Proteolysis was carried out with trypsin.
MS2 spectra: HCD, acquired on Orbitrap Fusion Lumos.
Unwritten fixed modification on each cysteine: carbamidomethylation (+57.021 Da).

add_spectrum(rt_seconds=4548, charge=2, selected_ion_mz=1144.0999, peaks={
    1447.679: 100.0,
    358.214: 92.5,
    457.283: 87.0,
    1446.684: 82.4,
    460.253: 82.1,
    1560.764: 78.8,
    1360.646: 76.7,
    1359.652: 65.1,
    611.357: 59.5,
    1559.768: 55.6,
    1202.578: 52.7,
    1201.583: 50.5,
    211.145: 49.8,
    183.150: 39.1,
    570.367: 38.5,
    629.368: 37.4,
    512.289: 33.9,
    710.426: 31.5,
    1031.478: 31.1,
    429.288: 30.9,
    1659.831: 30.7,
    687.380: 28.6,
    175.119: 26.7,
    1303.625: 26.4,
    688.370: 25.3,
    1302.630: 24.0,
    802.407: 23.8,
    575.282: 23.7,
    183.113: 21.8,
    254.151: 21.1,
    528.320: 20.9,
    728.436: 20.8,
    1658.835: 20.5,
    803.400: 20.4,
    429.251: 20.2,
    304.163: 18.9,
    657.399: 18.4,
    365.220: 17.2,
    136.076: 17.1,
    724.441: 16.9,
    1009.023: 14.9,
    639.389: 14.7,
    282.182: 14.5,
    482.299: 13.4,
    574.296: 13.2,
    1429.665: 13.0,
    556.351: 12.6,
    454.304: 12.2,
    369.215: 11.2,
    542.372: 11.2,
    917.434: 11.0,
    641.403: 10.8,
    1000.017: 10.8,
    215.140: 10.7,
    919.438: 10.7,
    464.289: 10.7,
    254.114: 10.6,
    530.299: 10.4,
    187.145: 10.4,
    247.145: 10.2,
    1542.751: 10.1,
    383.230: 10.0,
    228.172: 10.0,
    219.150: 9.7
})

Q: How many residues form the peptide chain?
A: A total of 22 residues.

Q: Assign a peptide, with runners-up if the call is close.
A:
  VTAPLFVLSGTGLNDDLNGVER (confidence 0.99)

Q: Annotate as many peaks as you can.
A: 175.119: y(1) | 304.163: y(2) | 460.253: y(4) | 574.296: y(5) | 687.380: y(6) | 802.407: y(7) | 917.434: y(8) | 1031.478: y(9) | 1201.583: y(11) | 1302.630: y(12) | 1359.652: y(13) | 1446.684: y(14) | 1559.768: y(15) | 1658.835: y(16) | 369.215: b(4) | 482.299: b(5) | 629.368: b(6) | 728.436: b(7) | 1429.665: y(14)-17 | 1542.751: y(15)-17 | 1000.017: y(19)-17^2+ | 183.113: b(2)-18 | 254.151: b(3)-18 | 464.289: b(5)-18 | 611.357: b(6)-18 | 710.426: b(7)-18 | 454.304: a(5) | 183.150: internal PL-28 | 211.145: internal PL | 219.150: internal FV-28 | 247.145: internal FV | 282.182: internal APL | 358.214: internal PLF | 383.230: internal TAPL | 429.251: internal APLF | 457.283: internal PLFV | 570.367: internal PLFVL | 657.399: internal PLFVLS | 1202.578: y(11) isotope | 1303.625: y(12) isotope | 1360.646: y(13) isotope | 1447.679: y(14) isotope | 1560.764: y(15) isotope | 1659.831: y(16) isotope

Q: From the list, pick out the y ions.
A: y1, y2, y4, y5, y6, y7, y8, y9, y11, y12, y13, y14, y15 and y16.

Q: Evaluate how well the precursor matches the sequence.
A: Compared with the calculated m/z (1144.1001), the error amounts to -0.1 ppm.

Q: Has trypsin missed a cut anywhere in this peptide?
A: Count: 0.